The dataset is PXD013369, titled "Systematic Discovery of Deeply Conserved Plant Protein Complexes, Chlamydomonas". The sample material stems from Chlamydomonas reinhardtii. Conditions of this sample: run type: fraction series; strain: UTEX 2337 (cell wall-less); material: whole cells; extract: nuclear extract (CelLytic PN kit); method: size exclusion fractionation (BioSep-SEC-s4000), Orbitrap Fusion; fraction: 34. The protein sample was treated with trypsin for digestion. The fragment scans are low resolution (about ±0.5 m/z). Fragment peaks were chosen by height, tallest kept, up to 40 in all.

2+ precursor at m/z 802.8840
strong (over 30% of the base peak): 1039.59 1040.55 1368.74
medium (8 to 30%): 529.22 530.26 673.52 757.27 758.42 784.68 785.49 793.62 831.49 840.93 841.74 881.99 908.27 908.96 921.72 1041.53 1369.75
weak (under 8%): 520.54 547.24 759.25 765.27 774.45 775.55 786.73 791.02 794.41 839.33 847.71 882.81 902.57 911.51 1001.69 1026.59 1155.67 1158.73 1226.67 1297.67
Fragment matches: 911.51 (y7), 1026.59 (y8), 1155.67 (y9), 1226.67 (y10), 1297.67 (y11), 1368.74 (y12), 1369.75 (y12 isotope)
Peptide call: HVAAAEDAFEFLER
How sure: high, 99%
Molecular formula: C72H105N19O23 | Monoisotopic mass: 1603.7631 Da | Precursor mass error: -6.0 ppm | Matched intensity: 14% | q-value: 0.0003 | Neutral mass: 1603.753 Da